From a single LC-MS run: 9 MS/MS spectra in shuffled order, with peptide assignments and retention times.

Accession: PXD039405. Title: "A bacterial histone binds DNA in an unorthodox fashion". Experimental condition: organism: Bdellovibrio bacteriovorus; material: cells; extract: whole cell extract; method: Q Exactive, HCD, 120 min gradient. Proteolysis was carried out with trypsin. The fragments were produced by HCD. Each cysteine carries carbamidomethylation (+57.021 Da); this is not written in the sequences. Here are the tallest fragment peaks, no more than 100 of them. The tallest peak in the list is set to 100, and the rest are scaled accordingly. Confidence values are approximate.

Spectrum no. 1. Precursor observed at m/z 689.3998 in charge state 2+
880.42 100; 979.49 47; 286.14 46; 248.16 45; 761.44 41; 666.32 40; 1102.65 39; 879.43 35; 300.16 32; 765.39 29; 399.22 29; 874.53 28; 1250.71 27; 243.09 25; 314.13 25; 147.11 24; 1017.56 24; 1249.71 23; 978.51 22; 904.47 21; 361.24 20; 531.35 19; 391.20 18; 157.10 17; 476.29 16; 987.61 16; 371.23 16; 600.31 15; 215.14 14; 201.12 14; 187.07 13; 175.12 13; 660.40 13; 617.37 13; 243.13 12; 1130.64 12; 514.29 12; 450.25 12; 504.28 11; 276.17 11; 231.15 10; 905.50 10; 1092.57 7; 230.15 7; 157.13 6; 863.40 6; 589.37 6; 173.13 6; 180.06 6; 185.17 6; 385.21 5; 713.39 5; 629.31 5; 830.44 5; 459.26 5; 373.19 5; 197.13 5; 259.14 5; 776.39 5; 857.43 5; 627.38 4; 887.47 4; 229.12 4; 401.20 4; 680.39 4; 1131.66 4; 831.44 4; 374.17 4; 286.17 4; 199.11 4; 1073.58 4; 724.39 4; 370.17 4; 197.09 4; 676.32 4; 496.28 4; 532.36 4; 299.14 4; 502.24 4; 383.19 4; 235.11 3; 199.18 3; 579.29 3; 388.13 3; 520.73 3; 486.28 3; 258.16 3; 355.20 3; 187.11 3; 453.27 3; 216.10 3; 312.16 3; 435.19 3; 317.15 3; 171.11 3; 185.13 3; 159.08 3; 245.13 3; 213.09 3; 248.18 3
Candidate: KFDILTEGIITK
ID confidence: 0.90
Marked peaks:
* 147.11 = y(1)
* 230.15 = y(2)-H2O
* 248.16 = y(2)
* 248.18 = a(2)
* 258.16 = b(2)-H2O
* 259.14 = b(2)-NH3
* 276.17 = b(2)
* 300.16 = int(EGI)
* 361.24 = y(3)
* 373.19 = b(3)-H2O
* 374.17 = b(3)-NH3
* 391.20 = b(3)
* 401.20 = int(LTEG)
* 476.29 = a(4)
* 486.28 = b(4)-H2O
* 504.28 = b(4)
* 531.35 = y(5)
* 589.37 = a(5)
* 617.37 = b(5)
* 660.40 = y(6)
* 680.39 = p-H2O^2
* 761.44 = y(7)
* 830.44 = b(7)-NH3
* 874.53 = y(8)
* 904.47 = b(8)
* 987.61 = y(9)
* 1017.56 = b(9)
* 1102.65 = y(10)
* 1130.64 = b(10)
* 1249.71 = y(11)
Retention time: 105.2 min

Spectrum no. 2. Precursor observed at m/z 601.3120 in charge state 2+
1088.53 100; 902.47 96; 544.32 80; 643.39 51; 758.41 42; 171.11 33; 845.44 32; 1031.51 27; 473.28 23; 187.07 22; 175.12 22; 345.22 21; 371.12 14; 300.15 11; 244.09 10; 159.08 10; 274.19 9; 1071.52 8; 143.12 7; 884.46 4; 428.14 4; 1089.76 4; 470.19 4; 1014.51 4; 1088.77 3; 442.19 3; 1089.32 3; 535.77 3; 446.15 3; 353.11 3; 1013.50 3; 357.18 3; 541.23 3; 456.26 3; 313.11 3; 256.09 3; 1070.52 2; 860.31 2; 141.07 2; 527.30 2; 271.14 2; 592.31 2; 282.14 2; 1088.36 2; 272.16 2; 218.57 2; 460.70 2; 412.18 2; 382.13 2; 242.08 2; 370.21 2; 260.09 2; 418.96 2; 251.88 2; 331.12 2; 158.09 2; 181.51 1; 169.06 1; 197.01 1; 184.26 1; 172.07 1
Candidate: IGEGSDVAQAVR
ID confidence: 0.99
Marked peaks:
* 143.12 = a(2)
* 158.09 = y(1)-NH3
* 159.08 = int(GE-CO)
* 169.06 = int(GE-H2O)
* 171.11 = b(2)
* 175.12 = y(1)
* 187.07 = int(GE)
* 242.08 = int(GSD-H2O)
* 244.09 = int(GEG)
* 260.09 = int(GSD)
* 271.14 = int(AQA)
* 272.16 = a(3)
* 274.19 = y(2)
* 282.14 = b(3)-H2O
* 300.15 = b(3)
* 331.12 = int(GEGS)
* 345.22 = y(3)
* 357.18 = b(4)
* 370.21 = int(VAQA)
* 456.26 = y(4)-NH3
* 473.28 = y(4)
* 527.30 = y(5)-NH3
* 535.77 = y(11)-H2O^2
* 541.23 = b(6)-H2O
* 544.32 = y(5)
* 592.31 = p-H2O^2
* 643.39 = y(6)
* 758.41 = y(7)
* 845.44 = y(8)
* 884.46 = y(9)-H2O
* 902.47 = y(9)
* 1013.50 = y(10)-H2O
* 1014.51 = y(10)-H2O iso1
* 1031.51 = y(10)
* 1070.52 = y(11)-H2O
* 1088.53 = y(11)
Retention time: 60.9 min

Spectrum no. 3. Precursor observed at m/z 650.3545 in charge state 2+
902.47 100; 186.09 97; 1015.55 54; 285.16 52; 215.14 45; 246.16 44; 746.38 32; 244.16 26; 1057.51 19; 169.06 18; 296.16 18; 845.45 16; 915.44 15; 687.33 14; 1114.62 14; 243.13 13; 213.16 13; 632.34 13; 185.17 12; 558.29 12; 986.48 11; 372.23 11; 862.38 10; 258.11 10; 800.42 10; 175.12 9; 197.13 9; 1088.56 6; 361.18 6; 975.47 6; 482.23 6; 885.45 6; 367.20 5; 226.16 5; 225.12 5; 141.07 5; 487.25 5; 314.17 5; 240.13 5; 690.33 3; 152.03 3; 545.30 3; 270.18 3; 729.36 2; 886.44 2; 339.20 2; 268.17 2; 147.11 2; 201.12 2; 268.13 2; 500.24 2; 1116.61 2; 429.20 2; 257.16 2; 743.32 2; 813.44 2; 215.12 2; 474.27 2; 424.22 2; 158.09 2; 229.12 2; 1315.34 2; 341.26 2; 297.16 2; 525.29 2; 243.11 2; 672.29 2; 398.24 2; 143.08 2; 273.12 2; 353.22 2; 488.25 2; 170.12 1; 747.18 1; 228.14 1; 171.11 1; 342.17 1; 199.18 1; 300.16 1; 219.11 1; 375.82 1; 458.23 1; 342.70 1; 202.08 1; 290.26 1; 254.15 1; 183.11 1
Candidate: GQVIGVNSAIDAR
ID confidence: 0.99
Marked peaks:
* 158.09 = a(2)
* 169.06 = b(2)-NH3
* 171.11 = int(IG)
* 175.12 = y(1)
* 185.17 = int(VI-CO)
* 186.09 = b(2)
* 201.12 = int(ID-CO)
* 202.08 = int(NS)
* 213.16 = int(VI)
* 228.14 = int(QV)
* 229.12 = int(ID)
* 246.16 = y(2)
* 257.16 = a(3)
* 268.13 = b(3)-NH3
* 270.18 = int(VIG)
* 273.12 = int(NSA)
* 285.16 = b(3)
* 300.16 = int(AID)
* 361.18 = y(3)
* 398.24 = b(4)
* 474.27 = y(4)
* 545.30 = y(5)
* 632.34 = y(6)
* 729.36 = y(7)-NH3
* 746.38 = y(7)
* 845.45 = y(8)
* 902.47 = y(9)
* 1015.55 = y(10)
* 1114.62 = y(11)
Retention time: 77.4 min

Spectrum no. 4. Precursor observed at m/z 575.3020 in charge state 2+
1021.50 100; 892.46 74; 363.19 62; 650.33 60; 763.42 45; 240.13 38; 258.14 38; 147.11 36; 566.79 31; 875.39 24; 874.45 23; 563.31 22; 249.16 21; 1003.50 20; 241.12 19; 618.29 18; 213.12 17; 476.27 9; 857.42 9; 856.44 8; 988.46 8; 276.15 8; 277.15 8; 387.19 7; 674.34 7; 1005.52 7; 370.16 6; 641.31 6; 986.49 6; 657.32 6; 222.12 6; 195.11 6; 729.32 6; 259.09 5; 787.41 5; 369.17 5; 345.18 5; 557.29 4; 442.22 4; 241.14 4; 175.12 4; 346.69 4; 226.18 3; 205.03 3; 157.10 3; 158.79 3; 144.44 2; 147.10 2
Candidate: KEELSSISEK
ID confidence: 0.99
Marked peaks:
* 147.11 = y(1)
* 240.13 = b(2)-H2O
* 241.12 = b(2)-NH3
* 258.14 = b(2)
* 259.09 = int(EE)
* 276.15 = y(2)
* 345.18 = y(3)-H2O
* 363.19 = y(3)
* 369.17 = b(3)-H2O
* 370.16 = b(3)-NH3
* 387.19 = b(3)
* 476.27 = y(4)
* 563.31 = y(5)
* 566.79 = p-NH3^2
* 650.33 = y(6)
* 674.34 = b(6)
* 763.42 = y(7)
* 787.41 = b(7)
* 856.44 = b(8)-H2O
* 857.42 = b(8)-NH3
* 874.45 = b(8)
* 892.46 = y(8)
* 1003.50 = b(9)
* 1021.50 = y(9)
Retention time: 42.1 min

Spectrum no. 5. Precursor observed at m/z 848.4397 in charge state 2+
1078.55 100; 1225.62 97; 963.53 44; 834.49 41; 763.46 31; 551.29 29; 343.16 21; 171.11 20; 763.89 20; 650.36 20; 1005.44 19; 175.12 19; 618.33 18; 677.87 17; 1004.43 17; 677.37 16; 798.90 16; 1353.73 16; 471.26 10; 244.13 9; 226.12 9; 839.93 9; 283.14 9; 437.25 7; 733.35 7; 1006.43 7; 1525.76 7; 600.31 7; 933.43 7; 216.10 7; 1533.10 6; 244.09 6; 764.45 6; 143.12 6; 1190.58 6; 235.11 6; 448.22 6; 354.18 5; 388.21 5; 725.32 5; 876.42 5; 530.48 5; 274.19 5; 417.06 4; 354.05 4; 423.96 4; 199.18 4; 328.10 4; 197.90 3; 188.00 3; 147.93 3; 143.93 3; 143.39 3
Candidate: VAGDKFDEAIVNYVR
ID confidence: 0.99
Marked peaks:
* 143.12 = a(2)
* 171.11 = b(2)
* 175.12 = y(1)
* 244.09 = int(AGD)
* 244.13 = int(DK)
* 274.19 = y(2)
* 343.16 = b(4)
* 437.25 = y(3)
* 448.22 = int(GDKF)
* 471.26 = b(5)
* 551.29 = y(4)
* 600.31 = b(6)-H2O
* 618.33 = b(6)
* 650.36 = y(5)
* 677.37 = y(11)^2
* 677.87 = y(11)^2 iso1
* 733.35 = b(7)
* 798.90 = y(14)^2
* 834.49 = y(7)
* 839.93 = p-NH3^2
* 933.43 = b(9)
* 963.53 = y(8)
* 1078.55 = y(9)
* 1225.62 = y(10)
* 1353.73 = y(11)
* 1525.76 = y(13)
Retention time: 102.9 min

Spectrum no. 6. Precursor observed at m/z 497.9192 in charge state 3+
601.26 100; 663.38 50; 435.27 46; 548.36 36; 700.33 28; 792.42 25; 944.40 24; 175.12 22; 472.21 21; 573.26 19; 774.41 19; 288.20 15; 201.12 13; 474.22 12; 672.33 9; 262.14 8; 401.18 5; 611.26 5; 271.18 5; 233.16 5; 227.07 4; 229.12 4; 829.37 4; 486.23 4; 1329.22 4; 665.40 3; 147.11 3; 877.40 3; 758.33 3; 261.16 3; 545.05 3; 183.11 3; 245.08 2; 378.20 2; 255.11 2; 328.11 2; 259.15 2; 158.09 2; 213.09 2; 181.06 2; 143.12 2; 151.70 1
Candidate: DREAEVEDLFLR
ID confidence: 0.99
Marked peaks:
* 158.09 = y(1)-NH3
* 175.12 = y(1)
* 201.12 = int(EV-CO)
* 227.07 = int(ED-H2O)
* 229.12 = int(EV)
* 233.16 = int(LF-CO)
* 245.08 = int(ED)
* 255.11 = b(2)-NH3
* 261.16 = int(LF)
* 271.18 = y(2)-NH3
* 288.20 = y(2)
* 401.18 = b(3)
* 435.27 = y(3)
* 472.21 = b(4)
* 486.23 = int(REAE)
* 548.36 = y(4)
* 573.26 = a(5)
* 601.26 = b(5)
* 663.38 = y(5)
* 672.33 = a(6)
* 700.33 = b(6)
* 774.41 = y(6)-H2O
* 792.42 = y(6)
* 829.37 = b(7)
* 944.40 = b(8)
Retention time: 114.9 min

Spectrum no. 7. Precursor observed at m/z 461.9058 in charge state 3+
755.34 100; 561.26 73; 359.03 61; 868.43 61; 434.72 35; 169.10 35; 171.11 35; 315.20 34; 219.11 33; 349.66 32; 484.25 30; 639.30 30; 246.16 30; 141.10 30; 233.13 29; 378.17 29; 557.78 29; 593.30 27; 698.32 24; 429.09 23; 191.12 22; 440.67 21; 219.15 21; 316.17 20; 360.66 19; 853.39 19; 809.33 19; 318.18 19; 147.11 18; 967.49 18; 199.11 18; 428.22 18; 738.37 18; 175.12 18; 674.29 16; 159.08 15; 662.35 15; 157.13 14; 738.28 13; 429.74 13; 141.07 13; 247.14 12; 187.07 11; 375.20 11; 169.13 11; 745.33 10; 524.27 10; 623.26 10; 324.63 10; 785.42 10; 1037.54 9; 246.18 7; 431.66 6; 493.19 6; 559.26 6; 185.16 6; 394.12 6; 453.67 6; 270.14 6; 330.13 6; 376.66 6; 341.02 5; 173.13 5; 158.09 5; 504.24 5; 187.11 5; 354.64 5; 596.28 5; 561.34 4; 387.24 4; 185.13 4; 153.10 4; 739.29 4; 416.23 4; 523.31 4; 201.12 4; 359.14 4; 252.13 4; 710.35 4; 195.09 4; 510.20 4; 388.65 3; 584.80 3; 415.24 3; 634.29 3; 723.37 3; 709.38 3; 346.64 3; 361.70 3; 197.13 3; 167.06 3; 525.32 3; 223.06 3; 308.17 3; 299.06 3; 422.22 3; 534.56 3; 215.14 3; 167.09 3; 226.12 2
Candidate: TPAFVIGHGEEAR
ID confidence: 0.99
Marked peaks:
* 141.10 = int(PA-CO)
* 158.09 = y(1)-NH3
* 159.08 = int(GE-CO)
* 167.09 = int(GH-CO)
* 169.10 = int(PA)
* 171.11 = a(2)
* 175.12 = y(1)
* 187.07 = int(GE)
* 191.12 = int(AF-CO)
* 195.09 = int(GH)
* 199.11 = b(2)
* 219.11 = int(AF)
* 219.15 = int(FV-CO)
* 246.16 = y(2)
* 247.14 = int(FV)
* 252.13 = b(3)-H2O
* 270.14 = b(3)
* 308.17 = int(IGH)
* 316.17 = int(PAF)
* 318.18 = int(AFV)
* 330.13 = int(EEA)
* 349.66 = y(6)^2
* 375.20 = y(3)
* 378.17 = y(7)^2
* 415.24 = int(PAFV)
* 428.22 = y(12)^3
* 434.72 = y(8)^2
* 484.25 = y(9)^2
* 504.24 = y(4)
* 557.78 = y(10)^2
* 561.26 = y(5)
* 593.30 = y(11)^2
* 698.32 = y(6)
* 755.34 = y(7)
* 868.43 = y(8)
* 967.49 = y(9)
Retention time: 62.2 min

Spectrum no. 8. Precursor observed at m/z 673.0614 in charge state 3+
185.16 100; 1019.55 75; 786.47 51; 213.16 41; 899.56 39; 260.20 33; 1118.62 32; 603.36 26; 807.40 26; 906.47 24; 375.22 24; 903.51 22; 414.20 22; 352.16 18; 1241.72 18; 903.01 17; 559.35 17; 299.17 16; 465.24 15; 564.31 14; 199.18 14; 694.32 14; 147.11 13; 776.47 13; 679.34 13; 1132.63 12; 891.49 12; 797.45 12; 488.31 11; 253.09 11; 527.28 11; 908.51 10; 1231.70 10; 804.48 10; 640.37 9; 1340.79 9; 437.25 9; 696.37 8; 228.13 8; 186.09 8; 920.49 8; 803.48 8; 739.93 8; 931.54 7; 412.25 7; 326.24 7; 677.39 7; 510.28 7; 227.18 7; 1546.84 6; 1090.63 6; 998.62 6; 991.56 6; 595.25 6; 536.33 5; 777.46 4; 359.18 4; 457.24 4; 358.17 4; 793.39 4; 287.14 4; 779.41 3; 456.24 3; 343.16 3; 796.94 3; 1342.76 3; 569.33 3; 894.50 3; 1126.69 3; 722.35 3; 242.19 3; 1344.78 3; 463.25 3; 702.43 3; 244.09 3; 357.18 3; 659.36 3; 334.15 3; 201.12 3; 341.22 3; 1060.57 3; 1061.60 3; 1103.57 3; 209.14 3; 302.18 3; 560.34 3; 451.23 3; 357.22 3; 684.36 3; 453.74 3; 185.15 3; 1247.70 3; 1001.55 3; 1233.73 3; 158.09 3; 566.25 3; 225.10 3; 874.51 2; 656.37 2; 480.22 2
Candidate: VILVDHVDQVLINALDIK
ID confidence: 0.99
Marked peaks:
* 147.11 = y(1)
* 158.09 = int(NA-CO)
* 185.16 = a(2)
* 186.09 = int(NA)
* 199.18 = int(IL-CO)
* 213.16 = b(2)
* 225.10 = int(DH-CO)
* 227.18 = int(IL)
* 228.13 = int(QV)
* 242.19 = y(2)-H2O
* 244.09 = int(DQ)
* 253.09 = int(DH)
* 260.20 = y(2)
* 299.17 = int(INA)
* 326.24 = b(3)
* 341.22 = int(QVL)
* 343.16 = int(VDQ)
* 352.16 = int(VDH)
* 357.22 = y(3)-H2O
* 375.22 = y(3)
* 412.25 = int(LINA)
* 414.20 = int(NALD)
* 451.23 = int(VDHV)
* 465.24 = int(LVDH)
* 480.22 = int(HVDQ)
* 488.31 = y(4)
* 510.28 = b(9)^2
* 559.35 = y(5)
* 656.37 = y(6)-NH3
* 677.39 = b(6)
* 776.47 = b(7)
* 786.47 = y(7)
* 796.94 = y(14)^2
* 891.49 = b(8)
* 894.50 = y(16)-NH3^2
* 899.56 = y(8)
* 903.01 = y(16)^2
* 903.51 = y(16)^2 iso1
* 991.56 = a(9)
* 998.62 = y(9)
* 1001.55 = b(9)-H2O
* 1019.55 = b(9)
* 1090.63 = a(10)
* 1118.62 = b(10)
* 1126.69 = y(10)
* 1231.70 = b(11)
* 1241.72 = y(11)
* 1340.79 = y(12)
* 1344.78 = b(12)
Another precursor seems to contribute: LVNEILAAELEVMQTQSK (3+, m/z 672.69): b(4) 456.24, y(4) 463.25, b(5) 569.33, y(6) 722.35
Retention time: 133.3 min

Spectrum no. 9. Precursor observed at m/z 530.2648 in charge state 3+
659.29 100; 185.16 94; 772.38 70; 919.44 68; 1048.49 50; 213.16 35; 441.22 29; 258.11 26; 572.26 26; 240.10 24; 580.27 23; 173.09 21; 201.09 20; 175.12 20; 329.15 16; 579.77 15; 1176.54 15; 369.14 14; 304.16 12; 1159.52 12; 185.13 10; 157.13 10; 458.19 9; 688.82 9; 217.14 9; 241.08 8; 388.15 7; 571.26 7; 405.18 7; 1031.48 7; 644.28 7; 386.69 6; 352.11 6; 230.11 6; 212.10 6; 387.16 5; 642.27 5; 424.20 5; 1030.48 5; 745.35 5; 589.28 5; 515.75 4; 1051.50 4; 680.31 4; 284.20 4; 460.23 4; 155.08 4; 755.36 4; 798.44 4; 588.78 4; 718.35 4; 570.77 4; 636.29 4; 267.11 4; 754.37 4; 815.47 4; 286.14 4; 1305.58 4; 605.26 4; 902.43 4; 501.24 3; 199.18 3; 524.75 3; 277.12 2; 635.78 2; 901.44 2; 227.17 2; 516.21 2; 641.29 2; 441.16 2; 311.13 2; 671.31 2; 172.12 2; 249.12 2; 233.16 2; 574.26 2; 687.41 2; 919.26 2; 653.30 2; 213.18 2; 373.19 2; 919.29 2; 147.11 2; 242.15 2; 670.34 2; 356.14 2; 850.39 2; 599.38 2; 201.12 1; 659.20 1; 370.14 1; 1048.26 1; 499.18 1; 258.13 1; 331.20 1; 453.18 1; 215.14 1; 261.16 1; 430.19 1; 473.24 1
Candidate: VLAEQEFLSMHER
ID confidence: 0.99
Marked peaks:
* 157.13 = int(LA-CO)
* 173.09 = int(AE-CO)
* 175.12 = y(1)
* 185.13 = int(LA)
* 185.16 = a(2)
* 201.09 = int(AE)
* 201.12 = int(LS)
* 213.16 = b(2)
* 230.11 = int(EQ-CO)
* 233.16 = int(FL-CO)
* 240.10 = int(EQ-H2O)
* 249.12 = int(EF-CO)
* 258.11 = int(EQ)
* 261.16 = int(FL)
* 267.11 = int(HE)
* 277.12 = int(EF)
* 284.20 = b(3)
* 304.16 = y(2)
* 311.13 = int(AEQ-H2O)
* 329.15 = int(AEQ)
* 356.14 = int(SMH)
* 386.69 = y(6)^2
* 405.18 = int(QEF)
* 424.20 = y(3)-NH3
* 441.22 = y(3)
* 458.19 = int(AEQE)
* 460.23 = y(7)^2
* 515.75 = y(8)-H2O^2
* 524.75 = y(8)^2
* 572.26 = y(4)
* 579.77 = y(9)-H2O^2
* 580.27 = y(9)-NH3^2
* 588.78 = y(9)^2
* 589.28 = y(9)^2 iso1
* 641.29 = y(5)-H2O
* 642.27 = y(5)-NH3
* 653.30 = y(10)^2
* 659.29 = y(5)
* 670.34 = b(6)
* 680.31 = y(11)-NH3^2
* 688.82 = y(11)^2
* 745.35 = y(12)^2
* 754.37 = y(6)-H2O
* 772.38 = y(6)
* 901.44 = y(7)-H2O
* 919.44 = y(7)
* 1030.48 = y(8)-H2O
* 1048.49 = y(8)
* 1159.52 = y(9)-NH3
* 1176.54 = y(9)
* 1305.58 = y(10)
Retention time: 88.0 min